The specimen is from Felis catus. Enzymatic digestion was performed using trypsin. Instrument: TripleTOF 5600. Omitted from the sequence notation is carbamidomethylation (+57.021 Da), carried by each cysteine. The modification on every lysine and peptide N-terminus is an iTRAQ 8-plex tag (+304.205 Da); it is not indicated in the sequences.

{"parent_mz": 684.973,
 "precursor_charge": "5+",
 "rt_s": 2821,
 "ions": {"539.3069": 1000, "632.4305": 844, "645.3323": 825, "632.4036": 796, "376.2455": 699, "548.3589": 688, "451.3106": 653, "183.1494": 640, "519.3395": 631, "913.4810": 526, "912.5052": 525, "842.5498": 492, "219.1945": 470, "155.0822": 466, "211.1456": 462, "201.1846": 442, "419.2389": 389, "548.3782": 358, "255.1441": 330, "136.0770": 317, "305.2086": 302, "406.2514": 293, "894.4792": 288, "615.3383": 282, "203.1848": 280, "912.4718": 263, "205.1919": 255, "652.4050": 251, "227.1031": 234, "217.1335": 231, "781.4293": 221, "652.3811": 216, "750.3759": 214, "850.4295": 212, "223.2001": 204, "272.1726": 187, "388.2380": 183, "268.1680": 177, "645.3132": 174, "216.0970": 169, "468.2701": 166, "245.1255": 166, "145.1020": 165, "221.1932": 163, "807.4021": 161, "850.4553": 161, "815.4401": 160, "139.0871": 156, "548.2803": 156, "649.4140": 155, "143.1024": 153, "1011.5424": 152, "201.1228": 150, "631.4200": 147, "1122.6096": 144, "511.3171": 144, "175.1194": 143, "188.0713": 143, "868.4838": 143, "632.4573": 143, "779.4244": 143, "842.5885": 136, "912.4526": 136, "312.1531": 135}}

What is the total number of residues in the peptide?
A total of 29 residues.

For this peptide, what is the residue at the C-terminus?
That is arginine (R).

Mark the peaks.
{"y1": 175.1194, "y2": 272.1726, "y3": 419.2389, "y4": 548.2803, "y5": 645.3323, "y7": 815.4401, "y8": 912.5052, "y10": 1122.6096, "b1": 376.2455, "b2": 539.3069, "b3": 652.4050, "b4": 781.4293, "b5": 868.4838, "b14(2+)": 894.4792, "y2-NH3": 255.1441, "b5-H2O": 850.4553, "a2": 511.3171, "immonium Y": 136.0770}

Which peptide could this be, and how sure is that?
#1 AYLESLGPSRPSPQPLAETPIPGLPEFPR (99%)

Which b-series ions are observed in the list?
b1, b2, b3, b4, b5 and b14.

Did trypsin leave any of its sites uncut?
It has none.